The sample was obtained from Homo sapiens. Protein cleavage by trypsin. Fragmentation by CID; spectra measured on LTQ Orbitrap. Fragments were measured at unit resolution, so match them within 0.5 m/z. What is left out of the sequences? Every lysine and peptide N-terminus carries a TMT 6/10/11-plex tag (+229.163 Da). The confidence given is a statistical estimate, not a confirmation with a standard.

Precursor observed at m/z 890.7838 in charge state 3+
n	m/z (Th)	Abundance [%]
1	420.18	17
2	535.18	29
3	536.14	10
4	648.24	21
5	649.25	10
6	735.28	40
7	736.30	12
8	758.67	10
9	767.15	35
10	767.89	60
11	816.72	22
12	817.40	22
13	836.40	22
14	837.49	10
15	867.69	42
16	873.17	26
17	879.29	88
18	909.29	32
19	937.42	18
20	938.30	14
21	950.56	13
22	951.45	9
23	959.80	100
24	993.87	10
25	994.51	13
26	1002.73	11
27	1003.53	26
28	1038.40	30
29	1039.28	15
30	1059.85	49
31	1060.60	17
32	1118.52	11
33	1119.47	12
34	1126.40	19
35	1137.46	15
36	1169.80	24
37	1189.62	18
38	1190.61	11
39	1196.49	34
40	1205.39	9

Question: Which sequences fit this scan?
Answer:
1. QQYLQDLATNEVTTTSLDSASR: 0.99

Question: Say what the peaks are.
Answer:
420.18  y4
535.18  y5
648.24  y6
735.28  y7
836.40  y8
937.42  y9
1038.40  y10
1137.46  y11
1118.52  b7
1189.62  b8
767.15  b11²⁺
817.40  b12²⁺
867.69  b13²⁺
1169.80  b19²⁺
1205.39  b20²⁺
1119.47  y11-H2O
536.14  y5+i
736.30  y7+i
837.49  y8+i
1039.28  y10+i
1190.61  b8+i

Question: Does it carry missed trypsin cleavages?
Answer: It has none.

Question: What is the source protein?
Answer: Signal-induced proliferation-associated protein 1 (SIPA1, Q96FS4), residues 533 to 554.

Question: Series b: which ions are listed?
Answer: b7, b8, b11, b12, b13, b19 and b20.

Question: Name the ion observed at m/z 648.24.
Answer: The ion y6 gives the peak at m/z 648.24; it corresponds to the last 6 residues (LDSASR), charge 1+.